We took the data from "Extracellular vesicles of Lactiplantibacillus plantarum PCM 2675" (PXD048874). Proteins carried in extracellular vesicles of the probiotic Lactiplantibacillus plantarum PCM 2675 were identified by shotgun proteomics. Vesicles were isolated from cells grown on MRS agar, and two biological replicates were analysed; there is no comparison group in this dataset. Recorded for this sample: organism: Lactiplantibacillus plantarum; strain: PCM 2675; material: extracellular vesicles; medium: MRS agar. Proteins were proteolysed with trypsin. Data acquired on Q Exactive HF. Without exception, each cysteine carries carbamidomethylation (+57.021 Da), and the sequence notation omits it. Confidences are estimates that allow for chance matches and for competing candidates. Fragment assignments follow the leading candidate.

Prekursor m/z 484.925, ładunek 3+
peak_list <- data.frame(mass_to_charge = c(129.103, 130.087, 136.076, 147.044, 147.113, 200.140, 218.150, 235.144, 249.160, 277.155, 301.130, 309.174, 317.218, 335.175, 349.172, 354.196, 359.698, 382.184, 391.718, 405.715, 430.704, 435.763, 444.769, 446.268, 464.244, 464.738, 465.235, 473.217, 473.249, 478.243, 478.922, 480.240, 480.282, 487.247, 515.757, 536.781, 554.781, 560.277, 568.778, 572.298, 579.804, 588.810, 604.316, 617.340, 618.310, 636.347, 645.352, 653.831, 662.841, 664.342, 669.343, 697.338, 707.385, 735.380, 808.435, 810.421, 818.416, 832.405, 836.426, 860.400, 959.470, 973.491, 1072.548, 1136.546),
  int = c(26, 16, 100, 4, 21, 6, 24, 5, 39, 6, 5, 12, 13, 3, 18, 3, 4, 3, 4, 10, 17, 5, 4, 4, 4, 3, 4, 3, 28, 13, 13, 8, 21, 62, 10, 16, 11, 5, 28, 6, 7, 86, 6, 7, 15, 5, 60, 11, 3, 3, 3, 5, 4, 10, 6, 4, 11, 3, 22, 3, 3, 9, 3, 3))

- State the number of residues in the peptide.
  Length: 13 residues.

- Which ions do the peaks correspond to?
  136.076  imm(Y)
588.810  y11++
487.247  b9++
645.352  y12++
249.160  a2
568.778  b10++
129.103  y1-H2O
218.150  y2
836.426  b8
147.113  y1
480.282  y4
536.781  y10-NH3++
130.087  y1-NH3
618.310  b11++
478.922  prec-H2O+++
478.243  b9-H2O++
317.218  y3
309.174  y5++
818.416  b8-H2O
653.831  b12++
735.380  b7
973.491  b9
617.340  y5
579.804  y11-H2O++
808.435  a8
277.155  b2
200.140  y2-H2O
636.347  y12-H2O++
301.130  int(HY)
707.385  a7
359.698  y6++
664.342  b6
1072.548  y10-NH3
473.217  int(ATHY)
1136.546  b10

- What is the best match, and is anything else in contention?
  YLSRSGATHYVAK - 99%

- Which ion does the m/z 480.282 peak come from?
  m/z 480.282 is assigned as y4, that is, the last 4 residues (YVAK), charge 1+.

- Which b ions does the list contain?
  b2, b6, b7, b8, b9, b10, b11 and b12.

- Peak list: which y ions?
  y1, y2, y3, y4, y5, y6, y11 and y12.